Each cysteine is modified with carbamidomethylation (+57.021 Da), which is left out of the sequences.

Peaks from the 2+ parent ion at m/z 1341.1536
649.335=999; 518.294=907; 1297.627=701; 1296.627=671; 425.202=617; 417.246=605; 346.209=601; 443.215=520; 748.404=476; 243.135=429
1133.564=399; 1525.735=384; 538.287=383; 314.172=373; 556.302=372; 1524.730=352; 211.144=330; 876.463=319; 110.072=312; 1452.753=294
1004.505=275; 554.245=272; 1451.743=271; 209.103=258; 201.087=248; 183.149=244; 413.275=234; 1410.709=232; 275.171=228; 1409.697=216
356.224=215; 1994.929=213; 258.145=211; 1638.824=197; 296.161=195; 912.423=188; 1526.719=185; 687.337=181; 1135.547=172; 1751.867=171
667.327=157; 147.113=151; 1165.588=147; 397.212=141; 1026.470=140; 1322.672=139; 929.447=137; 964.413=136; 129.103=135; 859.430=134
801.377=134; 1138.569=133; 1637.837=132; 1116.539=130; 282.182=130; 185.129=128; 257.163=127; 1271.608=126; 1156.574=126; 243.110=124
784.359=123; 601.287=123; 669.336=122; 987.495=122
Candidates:
1) EALELMNQNLDIYEQQVMTAAQK via the M+1 peak (0.90)
PTMs: none
Elemental formula: C114H186N30O40S2
Calculated mass: 2679.2884 Da
Bonds covered: 20 of 22
Source protein: Biotinidase (BTD, P43251)
Residues whose order the peaks leave open: E1-A2, E14-Q15
Fragment matches: [(147.113, "y1"), (275.171, "y2"), (346.209, "y3"), (417.246, "y4"), (518.294, "y5"), (649.335, "y6"), (748.404, "y7"), (876.463, "y8"), (1133.564, "y10"), (1296.627, "y11"), (1409.697, "y12"), (1524.730, "y13"), (1637.837, "y14"), (1751.867, "y15"), (201.087, "b2"), (314.172, "b3"), (443.215, "b4"), (556.302, "b5"), (687.337, "b6"), (801.377, "b7"), (929.447, "b8"), (1156.574, "b10"), (1271.608, "b11"), (129.103, "y1-H2O"), (257.163, "y2-H2O"), (258.145, "y2-NH3"), (859.430, "y8-NH3"), (987.495, "y9-NH3"), (1116.539, "y10-NH3"), (296.161, "b3-H2O"), (425.202, "b4-H2O"), (538.287, "b5-H2O"), (669.336, "b6-H2O"), (784.359, "b7-NH3"), (912.423, "b8-NH3"), (1026.470, "b9-NH3"), (1138.569, "b10-H2O"), (185.129, "int AL"), (243.110, "int NQ"), (243.135, "int LE"), (1297.627, "y11 isotope"), (1410.709, "y12 isotope"), (1525.735, "y13 isotope")]

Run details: Sample origin: Homo sapiens. Method used for fragmentation: HCD.